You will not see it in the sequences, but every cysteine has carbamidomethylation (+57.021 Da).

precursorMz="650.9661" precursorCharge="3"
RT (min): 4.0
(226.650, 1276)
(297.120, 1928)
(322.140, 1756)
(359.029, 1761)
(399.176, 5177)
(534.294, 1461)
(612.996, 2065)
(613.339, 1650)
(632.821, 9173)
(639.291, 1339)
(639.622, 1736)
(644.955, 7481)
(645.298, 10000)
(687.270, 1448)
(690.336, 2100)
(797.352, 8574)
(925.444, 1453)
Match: EGQEQDPNKKPGHGGCGR 0.90
Mods: only the fixed ones
Monoisotopic mass: 1949.8762 Da
Precursor mass error: +0.1 ppm
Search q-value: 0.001
Species: Nasonia vitripennis
What each peak is:
297.120	b3-H2O
322.140	y6++
399.176	y8++
632.821	y12++
644.955	p-H2O+++
645.298	p-NH3+++
690.336	y13++
797.352	y8
925.444	y9

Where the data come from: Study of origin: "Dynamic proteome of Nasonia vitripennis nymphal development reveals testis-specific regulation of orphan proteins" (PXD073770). Sample organism: Nasonia vitripennis. Digestion protease: trypsin. The peptides were measured on Q Exactive HF.